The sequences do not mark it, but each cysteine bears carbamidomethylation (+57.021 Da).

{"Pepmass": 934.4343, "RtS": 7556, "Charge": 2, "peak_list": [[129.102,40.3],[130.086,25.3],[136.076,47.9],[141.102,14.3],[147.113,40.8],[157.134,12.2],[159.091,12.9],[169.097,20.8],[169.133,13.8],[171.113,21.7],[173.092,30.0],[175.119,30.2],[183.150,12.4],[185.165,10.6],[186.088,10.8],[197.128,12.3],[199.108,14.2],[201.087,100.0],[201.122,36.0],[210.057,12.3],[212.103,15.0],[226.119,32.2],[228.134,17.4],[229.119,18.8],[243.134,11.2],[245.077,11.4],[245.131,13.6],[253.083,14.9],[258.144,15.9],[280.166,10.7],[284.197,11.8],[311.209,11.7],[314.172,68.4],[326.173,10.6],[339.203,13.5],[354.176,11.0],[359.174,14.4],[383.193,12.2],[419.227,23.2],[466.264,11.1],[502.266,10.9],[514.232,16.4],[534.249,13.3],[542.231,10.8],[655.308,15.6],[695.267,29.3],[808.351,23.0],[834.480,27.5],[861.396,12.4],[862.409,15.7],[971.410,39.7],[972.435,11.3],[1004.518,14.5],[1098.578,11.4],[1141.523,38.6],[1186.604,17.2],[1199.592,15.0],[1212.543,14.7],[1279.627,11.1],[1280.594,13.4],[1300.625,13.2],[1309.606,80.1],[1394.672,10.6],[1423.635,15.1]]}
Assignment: AELMNPAGIYICDGSQ(deam)K
Probability correct: 40%
Measured neutral mass: 1866.854 Da
Peak annotations:
201.087: b2
1309.606: y12
314.172: b3
136.076: imm(Y)
147.113: y1
129.102: y1-H2O
971.410: y8
1141.523: y10
226.119: internal PAG
173.092: a2
695.267: y6
130.086: y1-NH3
808.351: y7
171.113: internal GI
169.097: internal PA
258.144: y2-H2O
655.308: y12++
1423.635: y13
212.103: internal NP
1212.543: y11
359.174: internal LMN
141.102: internal PA-CO
245.131: internal LM
339.203: internal PAGI
534.249: y9-NH3++
243.134: internal EL
502.266: internal PAGIY
542.231: b5-NH3

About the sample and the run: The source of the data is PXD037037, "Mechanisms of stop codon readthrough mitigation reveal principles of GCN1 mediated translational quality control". The study's record names Caenorhabditis elegans and Homo sapiens. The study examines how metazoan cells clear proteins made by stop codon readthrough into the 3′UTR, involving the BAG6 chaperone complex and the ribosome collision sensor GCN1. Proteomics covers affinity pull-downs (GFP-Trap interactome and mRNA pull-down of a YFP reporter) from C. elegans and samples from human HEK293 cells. The protein sample was treated with trypsin for digestion. Fragmentation: HCD; instrument: Q Exactive HF.